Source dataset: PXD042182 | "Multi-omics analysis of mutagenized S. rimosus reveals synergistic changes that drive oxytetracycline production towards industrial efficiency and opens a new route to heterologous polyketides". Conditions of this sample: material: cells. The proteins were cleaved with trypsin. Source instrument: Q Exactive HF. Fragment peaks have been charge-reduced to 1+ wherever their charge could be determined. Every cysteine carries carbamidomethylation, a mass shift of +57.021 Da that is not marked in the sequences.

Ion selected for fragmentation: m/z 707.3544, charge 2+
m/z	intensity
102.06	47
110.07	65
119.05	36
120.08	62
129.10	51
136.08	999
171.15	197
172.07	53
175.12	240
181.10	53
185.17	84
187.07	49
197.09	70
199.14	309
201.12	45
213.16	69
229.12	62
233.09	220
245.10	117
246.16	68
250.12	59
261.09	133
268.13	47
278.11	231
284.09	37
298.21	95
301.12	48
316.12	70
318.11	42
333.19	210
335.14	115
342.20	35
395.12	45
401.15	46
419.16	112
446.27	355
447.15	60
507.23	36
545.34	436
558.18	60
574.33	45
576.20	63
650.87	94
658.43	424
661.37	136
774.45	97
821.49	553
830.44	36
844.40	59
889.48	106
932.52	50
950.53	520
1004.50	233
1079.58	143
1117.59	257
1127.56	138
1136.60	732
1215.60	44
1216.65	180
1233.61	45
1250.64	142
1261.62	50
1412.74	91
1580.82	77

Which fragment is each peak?
  102.06 Imm-E
  136.08 Imm-Y
  172.07 internal-NG
  175.12 y(1)
  185.17 internal-LV-CO
  187.07 internal-GE
  201.12 internal-LS
  213.16 internal-LV
  246.16 y(2)
  250.12 a(2)
  261.09 b(2)-NH3
  278.11 b(2)
  301.12 internal-NGE
  316.12 internal-GEE
  318.11 b(3)-NH3
  333.19 y(3)
  335.14 b(3)
  446.27 y(4)
  447.15 b(4)-NH3
  545.34 y(5)
  576.20 b(5)-NH3
  658.43 y(6)
  821.49 y(7)
  932.52 y(8)-H2O
  950.53 y(8)
  1079.58 y(9)
  1136.60 y(10)
  1233.61 y(11)-NH3
  1250.64 y(11)

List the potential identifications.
{"YNGEEYLVLSAR": "99%"}

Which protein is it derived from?
Co-chaperonin GroES (groS1, A0ABY3Z3U8), residues 83 to 94.

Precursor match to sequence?
Using the theoretical m/z of 707.3541, one obtains an error of +0.5 ppm.